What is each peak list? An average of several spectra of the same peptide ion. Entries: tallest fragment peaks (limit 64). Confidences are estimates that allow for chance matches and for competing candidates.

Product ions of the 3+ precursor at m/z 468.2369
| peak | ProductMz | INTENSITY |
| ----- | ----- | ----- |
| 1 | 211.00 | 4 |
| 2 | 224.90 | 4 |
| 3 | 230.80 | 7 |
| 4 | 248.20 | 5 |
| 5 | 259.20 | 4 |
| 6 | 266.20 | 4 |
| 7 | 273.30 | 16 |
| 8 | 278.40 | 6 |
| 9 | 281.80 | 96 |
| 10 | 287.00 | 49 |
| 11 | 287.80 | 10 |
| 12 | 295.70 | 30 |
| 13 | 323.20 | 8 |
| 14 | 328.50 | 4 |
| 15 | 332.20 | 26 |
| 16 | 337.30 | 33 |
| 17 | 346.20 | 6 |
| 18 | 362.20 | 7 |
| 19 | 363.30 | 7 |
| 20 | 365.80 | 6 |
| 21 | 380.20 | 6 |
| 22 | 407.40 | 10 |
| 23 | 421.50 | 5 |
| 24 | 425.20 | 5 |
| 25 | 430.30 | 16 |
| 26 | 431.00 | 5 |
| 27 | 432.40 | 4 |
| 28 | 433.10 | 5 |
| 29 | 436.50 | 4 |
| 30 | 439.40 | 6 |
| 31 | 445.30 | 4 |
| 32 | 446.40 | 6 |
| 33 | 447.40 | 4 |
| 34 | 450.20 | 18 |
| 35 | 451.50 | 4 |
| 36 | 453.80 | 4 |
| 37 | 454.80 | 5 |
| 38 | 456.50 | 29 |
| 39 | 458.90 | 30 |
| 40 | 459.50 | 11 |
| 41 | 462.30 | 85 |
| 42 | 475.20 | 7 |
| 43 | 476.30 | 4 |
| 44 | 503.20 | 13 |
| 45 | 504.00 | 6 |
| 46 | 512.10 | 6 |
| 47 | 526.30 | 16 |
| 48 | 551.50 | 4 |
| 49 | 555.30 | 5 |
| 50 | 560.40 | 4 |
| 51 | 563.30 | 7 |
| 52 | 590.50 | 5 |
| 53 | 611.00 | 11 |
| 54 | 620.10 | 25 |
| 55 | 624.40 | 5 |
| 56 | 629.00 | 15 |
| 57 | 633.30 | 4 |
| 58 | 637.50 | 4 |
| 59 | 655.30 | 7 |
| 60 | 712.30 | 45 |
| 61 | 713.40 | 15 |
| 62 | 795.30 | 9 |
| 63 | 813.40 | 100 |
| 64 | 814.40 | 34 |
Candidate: HKNPLTGEYSEK
Certainty: 99%
Bond coverage: 7 of 11
Order not shown by the fragments: H1-K2, P4-L5, Y9-E11
Labelled peaks:
248.20	b2-H2O
266.20	b2
295.70	b5²⁺
337.30	b6-H2O²⁺
362.20	b3-H2O
380.20	b3
407.40	y7²⁺
430.30	b8-H2O²⁺
439.40	b8²⁺
462.30	precursor-H2O³⁺
526.30	y4
590.50	b5
620.10	b11-H2O²⁺
629.00	b11²⁺
655.30	y5
712.30	y6
713.40	y6+i
813.40	y7
814.40	y7+i

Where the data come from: The analysed material came from Schizosaccharomyces pombe. The technique used to fragment the peptides was CID. MS2 resolution: low (0.5 m/z tolerance).